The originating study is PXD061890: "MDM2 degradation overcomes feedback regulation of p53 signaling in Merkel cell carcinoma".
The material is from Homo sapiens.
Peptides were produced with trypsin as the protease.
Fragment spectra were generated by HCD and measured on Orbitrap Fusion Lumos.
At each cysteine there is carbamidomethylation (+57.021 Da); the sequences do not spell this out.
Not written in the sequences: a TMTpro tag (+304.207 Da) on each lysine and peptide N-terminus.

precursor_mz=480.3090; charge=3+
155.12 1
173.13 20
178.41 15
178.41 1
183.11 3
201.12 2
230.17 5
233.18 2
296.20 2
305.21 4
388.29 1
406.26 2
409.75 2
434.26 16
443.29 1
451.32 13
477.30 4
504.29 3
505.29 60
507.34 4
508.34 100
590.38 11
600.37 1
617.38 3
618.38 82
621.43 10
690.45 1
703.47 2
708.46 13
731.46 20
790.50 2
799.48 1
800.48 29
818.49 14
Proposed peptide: EALLSIGK
Confidence in the match: 0.99
PTMs: only the fixed ones; Molecular formula: C53[13C]14H117N11[15N]4O18; Calculated monoisotopic mass: 1437.9052 Da; Precursor mass error: -0.0 ppm; Intensity explained: 91%; Protein's organism: Homo sapiens; Precursor neutral mass: 1437.905 Da; Order taken from the database: none
Fragment annotation: int(LS-CO) (173.13) | int(LS-H2O) (183.11) | int(LS) (201.12) | tag ion (305.21) | a1 (406.26) | b1 (434.26) | y1 (451.32) | a2 (477.30) | b2 (505.29) | y2 (508.34) | a3 (590.38) | b3-H2O (600.37) | b3 (618.38) | y3 (621.43) | y4-H2O (690.45) | a4 (703.47) | y4 (708.46) | b4 (731.46) | a5 (790.50) | b5-H2O (800.48) | b5 (818.49)